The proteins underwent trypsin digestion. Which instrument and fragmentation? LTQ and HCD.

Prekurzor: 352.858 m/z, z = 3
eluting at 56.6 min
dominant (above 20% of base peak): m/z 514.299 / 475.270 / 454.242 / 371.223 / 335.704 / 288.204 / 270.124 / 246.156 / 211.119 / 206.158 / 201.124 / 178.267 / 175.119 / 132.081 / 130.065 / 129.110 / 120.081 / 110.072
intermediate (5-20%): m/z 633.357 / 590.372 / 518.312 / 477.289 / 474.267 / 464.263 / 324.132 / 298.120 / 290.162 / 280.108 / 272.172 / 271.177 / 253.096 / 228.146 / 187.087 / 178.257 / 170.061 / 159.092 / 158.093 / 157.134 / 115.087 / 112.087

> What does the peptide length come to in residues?
Length: 8 residues.

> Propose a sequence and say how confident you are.
EWARPEIR
ID confidence: high, 99%

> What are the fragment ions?
y_1+	175.119
y_2+	288.204
y_4+	514.299
y_5++	335.704
y_6++	371.223
y_7++	464.263
y_1-NH3+	158.093
y_2-NH3+	271.177
b_2-H2O+	298.120
internal-ARPE	454.242
imm. R-NH3	112.087
imm. W	159.092

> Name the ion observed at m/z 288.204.
The peak at m/z 288.204 is the ion y_2+, which here means the last 2 residues (IR), charge 1+.

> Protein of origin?
Probable acetyltransferase protein (RHE_CH02106, Q2K8E6), residues 99 to 106.

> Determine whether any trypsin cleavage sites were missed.
No site was missed.

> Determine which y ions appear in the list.
y1, y2, y4, y5, y6 and y7.